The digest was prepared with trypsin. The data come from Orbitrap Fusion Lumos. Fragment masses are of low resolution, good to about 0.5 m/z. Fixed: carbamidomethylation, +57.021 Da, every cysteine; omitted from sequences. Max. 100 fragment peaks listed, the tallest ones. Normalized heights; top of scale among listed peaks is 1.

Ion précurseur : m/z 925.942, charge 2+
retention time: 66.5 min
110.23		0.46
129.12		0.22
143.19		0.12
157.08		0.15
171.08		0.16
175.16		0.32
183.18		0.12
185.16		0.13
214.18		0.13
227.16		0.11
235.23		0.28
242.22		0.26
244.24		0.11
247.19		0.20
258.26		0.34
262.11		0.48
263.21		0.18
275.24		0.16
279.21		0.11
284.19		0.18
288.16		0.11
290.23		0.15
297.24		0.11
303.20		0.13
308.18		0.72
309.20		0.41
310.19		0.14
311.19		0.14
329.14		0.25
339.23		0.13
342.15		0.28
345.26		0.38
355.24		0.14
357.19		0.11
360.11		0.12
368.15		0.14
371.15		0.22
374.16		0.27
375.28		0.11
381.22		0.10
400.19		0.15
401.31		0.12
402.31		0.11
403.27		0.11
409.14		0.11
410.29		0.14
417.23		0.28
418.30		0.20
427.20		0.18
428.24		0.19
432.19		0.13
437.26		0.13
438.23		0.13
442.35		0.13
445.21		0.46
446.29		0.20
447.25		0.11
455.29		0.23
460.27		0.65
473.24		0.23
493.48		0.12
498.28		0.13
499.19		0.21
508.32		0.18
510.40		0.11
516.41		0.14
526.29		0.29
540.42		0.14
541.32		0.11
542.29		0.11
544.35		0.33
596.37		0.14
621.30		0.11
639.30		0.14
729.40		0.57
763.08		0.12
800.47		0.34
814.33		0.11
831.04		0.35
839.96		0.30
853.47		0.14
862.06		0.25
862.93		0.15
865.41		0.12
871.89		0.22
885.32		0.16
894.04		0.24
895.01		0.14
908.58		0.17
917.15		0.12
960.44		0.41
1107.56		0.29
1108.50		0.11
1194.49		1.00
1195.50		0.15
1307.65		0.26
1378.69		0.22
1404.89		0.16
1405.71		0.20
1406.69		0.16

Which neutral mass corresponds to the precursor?
It comes to 1849.869 Da, via (m/z − 1.00728) × 2.

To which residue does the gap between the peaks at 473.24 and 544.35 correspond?
That is a gap of 71.11, so it matches alanine (A) (residue mass 71.04).

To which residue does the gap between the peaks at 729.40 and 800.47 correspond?
The gap is 71.07, which matches alanine (A), residue mass 71.04.

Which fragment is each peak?
m/z 175.16: y1
m/z 374.16: y3
m/z 729.40: y6
m/z 800.47: y7
m/z 960.44: y8
m/z 1107.56: y9
m/z 1194.49: y10
m/z 1307.65: y11
m/z 1378.69: y12
m/z 862.06: y16++
m/z 129.12: b2
m/z 360.11: b5
m/z 473.24: b6
m/z 544.35: b7
m/z 357.19: y3-NH3
m/z 342.15: b5-H2O
m/z 455.29: b6-H2O
m/z 526.29: b7-H2O
m/z 639.30: b8-H2O
m/z 275.24: a4
m/z 516.41: a7
m/z 303.20: b4 or y2
m/z 917.15: precursor-H2O++
m/z 1108.50: y9 13C
m/z 1195.50: y10 13C

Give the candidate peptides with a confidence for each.
AGSSGLAISFCAPEEAQR 99%